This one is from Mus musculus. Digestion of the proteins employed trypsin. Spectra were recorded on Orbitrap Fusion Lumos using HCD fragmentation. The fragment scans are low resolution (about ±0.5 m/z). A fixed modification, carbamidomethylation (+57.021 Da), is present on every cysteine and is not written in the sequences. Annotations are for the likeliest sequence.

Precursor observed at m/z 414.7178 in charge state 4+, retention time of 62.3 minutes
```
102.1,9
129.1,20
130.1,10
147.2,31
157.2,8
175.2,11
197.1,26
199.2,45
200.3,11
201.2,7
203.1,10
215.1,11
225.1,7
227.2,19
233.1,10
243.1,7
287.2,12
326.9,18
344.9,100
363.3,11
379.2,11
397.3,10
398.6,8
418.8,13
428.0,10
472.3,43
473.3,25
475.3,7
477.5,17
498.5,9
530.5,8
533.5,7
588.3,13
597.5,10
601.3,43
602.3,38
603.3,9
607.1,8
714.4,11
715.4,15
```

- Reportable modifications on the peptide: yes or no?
  No, none.

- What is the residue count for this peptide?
  Peptide length = 14 residues.

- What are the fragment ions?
  147.2	y1 +K
475.3	y4 +SLK
588.3	y5 +L
363.3	y6^2 +H
428.0	y7^2 +E
477.5	y8^2 +V
472.3	y12^3
243.1	b2 +EL
129.1	y1-H2O
225.1	b2-H2O
102.1	a1
215.1	a2

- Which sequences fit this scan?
  ELSDEEVEHLSLKK - very high, 99%

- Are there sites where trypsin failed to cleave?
  Cleavage was missed after K13, for a total of 1.

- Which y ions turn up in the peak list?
  y1, y4, y5, y6, y7, y8 and y12.